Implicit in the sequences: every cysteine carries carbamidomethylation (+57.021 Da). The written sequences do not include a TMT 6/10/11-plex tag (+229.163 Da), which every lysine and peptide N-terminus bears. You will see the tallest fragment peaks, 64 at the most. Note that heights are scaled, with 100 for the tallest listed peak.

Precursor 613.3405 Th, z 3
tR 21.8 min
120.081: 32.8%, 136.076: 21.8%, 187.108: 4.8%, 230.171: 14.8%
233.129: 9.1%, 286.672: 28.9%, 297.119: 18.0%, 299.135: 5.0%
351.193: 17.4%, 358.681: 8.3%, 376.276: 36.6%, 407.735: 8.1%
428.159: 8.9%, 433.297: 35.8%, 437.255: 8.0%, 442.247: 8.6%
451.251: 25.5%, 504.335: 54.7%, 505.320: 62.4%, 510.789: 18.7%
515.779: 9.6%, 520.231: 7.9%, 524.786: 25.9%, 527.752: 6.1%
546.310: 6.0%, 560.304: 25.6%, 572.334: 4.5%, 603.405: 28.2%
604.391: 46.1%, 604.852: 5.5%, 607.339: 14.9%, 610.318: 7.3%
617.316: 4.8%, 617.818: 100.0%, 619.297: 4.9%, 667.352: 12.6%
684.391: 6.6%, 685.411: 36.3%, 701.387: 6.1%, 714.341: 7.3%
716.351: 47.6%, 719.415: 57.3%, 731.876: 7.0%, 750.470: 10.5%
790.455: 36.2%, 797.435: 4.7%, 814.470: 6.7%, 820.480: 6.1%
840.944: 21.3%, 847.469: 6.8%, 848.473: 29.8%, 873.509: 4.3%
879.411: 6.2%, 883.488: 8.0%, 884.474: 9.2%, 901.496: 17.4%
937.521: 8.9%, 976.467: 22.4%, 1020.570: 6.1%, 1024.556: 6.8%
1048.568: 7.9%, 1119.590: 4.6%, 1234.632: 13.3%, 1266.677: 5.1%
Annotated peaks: 376.276 = y1; 505.320 = y2; 604.391 = y3; 719.415 = y4; 790.455 = y5; 937.521 = y6; 1024.556 = y7; 1266.677 = y9; 572.334 = b3; 286.672 = b3^2+; 701.387 = b4; 351.193 = b4^2+; 814.470 = b5; 407.735 = b5^2+; 901.496 = b6; 451.251 = b6^2+; 1048.568 = b7; 524.786 = b7^2+; 1119.590 = b8; 560.304 = b8^2+; 1234.632 = b9; 617.818 = b9^2+; 667.352 = b10^2+; 731.876 = b11^2+; 797.435 = b5-NH3; 883.488 = b6-H2O; 884.474 = b6-NH3; 442.247 = b6-H2O^2+; 515.779 = b7-H2O^2+; 1020.570 = a7; 607.339 = prec-H2O^3+; 120.081 = immonium F; 230.171 = cleaved tag
ID: RADELSFADVEK - 0.99
Chemical formula: C75[13C]8H134N18[15N]2O26
Calculated mass: 1836.9987 Da
Protein: dihydrolipoyllysine-residue succinyltransferase (CHLRE_07g343700v5, A8ITS8)
Residues: 331-342
Protein's organism: Chlamydomonas reinhardtii
Order not shown by the fragments: R1-D3

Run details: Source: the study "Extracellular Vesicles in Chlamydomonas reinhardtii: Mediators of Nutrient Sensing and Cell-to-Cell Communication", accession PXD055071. The origin of the sample is Chlamydomonas reinhardtii. Experimental condition: material: extracellular vesicles from culture medium. Protease for the digest: trypsin. Precursors were fragmented using HCD; instrument: Orbitrap Fusion.